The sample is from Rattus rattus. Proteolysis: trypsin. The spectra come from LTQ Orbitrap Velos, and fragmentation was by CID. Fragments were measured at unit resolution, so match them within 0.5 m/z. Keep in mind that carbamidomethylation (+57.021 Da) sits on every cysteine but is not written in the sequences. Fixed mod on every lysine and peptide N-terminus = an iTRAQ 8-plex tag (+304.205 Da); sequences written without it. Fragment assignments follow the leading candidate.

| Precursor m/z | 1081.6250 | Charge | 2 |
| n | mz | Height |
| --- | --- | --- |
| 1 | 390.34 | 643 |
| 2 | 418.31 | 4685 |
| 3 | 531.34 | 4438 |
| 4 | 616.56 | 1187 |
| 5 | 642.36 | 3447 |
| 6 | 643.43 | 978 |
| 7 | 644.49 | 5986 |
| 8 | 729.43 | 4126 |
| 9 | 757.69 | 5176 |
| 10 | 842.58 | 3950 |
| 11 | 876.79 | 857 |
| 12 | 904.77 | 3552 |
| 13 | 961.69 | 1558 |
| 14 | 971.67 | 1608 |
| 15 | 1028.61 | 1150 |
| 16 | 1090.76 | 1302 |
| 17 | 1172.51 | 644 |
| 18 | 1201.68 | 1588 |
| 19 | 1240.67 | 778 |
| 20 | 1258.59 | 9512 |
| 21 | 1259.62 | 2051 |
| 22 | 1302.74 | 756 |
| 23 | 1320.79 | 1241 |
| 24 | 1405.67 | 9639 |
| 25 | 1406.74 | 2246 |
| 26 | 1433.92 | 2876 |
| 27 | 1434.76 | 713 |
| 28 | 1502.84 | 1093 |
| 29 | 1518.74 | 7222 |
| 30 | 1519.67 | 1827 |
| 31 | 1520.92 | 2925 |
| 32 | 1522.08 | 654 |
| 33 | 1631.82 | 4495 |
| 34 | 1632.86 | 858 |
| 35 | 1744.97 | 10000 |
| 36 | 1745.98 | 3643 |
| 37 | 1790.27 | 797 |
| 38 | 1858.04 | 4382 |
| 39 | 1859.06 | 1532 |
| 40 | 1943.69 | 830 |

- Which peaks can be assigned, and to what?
  390.34 a1, 418.31 b1, 531.34 b2, 616.56 a3, 642.36 y6, 643.43 y6 13C, 644.49 b3, 729.43 y7, 757.69 b4, 842.58 y8, 876.79 a5, 904.77 b5, 961.69 b6, 971.67 y9, 1090.76 b7, 1201.68 y11, 1240.67 y12-H2O, 1258.59 y12, 1259.62 y12 13C, 1302.74 b9-H2O, 1320.79 b9, 1405.67 y13, 1406.74 y13 13C, 1433.92 b10, 1434.76 b10 13C, 1502.84 b11-H2O, 1518.74 y14, 1519.67 y14 13C, 1520.92 b11, 1522.08 b11 13C, 1631.82 y15, 1632.86 y15 13C, 1744.97 y16, 1745.98 y16 13C, 1790.27 b14

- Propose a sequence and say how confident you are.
  ILLLFGETELSPTATPR
Conf.: firm

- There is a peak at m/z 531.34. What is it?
  m/z 531.34 is assigned as b2, that is, the first 2 residues (IL), charge 1+.